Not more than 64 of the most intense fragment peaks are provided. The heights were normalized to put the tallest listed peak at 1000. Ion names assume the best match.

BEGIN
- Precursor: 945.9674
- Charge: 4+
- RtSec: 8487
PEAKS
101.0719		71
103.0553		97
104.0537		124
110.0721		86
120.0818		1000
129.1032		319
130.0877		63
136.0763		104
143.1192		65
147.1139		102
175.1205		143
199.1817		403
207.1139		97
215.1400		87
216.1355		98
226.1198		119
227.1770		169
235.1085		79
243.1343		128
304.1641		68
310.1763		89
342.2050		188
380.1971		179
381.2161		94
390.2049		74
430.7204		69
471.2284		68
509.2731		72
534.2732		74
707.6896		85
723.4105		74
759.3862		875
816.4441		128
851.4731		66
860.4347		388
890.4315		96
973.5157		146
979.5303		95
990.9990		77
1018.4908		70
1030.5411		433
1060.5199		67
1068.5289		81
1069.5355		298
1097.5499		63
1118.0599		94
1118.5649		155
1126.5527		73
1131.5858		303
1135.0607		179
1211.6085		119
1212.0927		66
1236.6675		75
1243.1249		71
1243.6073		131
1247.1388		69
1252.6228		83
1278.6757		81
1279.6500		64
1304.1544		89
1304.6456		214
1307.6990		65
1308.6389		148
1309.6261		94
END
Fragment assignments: y1 (175.1205), y2 (304.1641), y4 (534.2732), y6 (759.3862), y6^2+ (380.1971), y7 (860.4347), y7^2+ (430.7204), y8 (973.5157), y9 (1030.5411), y10 (1131.5858), b2 (216.1355), b8 (816.4441), b20^2+ (1069.5355), b21^2+ (1135.0607), b21-NH3^2+ (1126.5527), internal FS-CO (207.1139), internal IT (215.1400), internal PQ (226.1198), internal FS (235.1085), internal LE (243.1343), imm Q (101.0719), imm M (104.0537), imm H (110.0721), imm F (120.0818)
Best hit: SKLESLGTPGTWNHITEQTGMFSFTGLTPQMVER
Assignment confidence: fairly confident, 90%
Modified residues: none | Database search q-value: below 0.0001 | Protein: Aspartate aminotransferase (AAT21, Q59N40) | Location: 339-372 | Precursor neutral mass: 3779.840 Da
Another precursor seems to contribute: LLDASVVGQEHYDVATGVQQTLQAYK/3 at m/z 945.16, with y1 (147.1139), b2 (227.1770), y2 (310.1763), b3 (342.2050), y3 (381.2161), y4 (509.2731), y6 (723.4105), y7 (851.4731), y8 (979.5303), y11 (1236.6675), y12 (1307.6990)

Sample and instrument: Species sampled: Candida albicans. Sample conditions: material: isolated mitochondria; extract: FASP trypsin digest. Proteolysis: trypsin. MS2 spectra: HCD, acquired on LTQ Orbitrap Elite.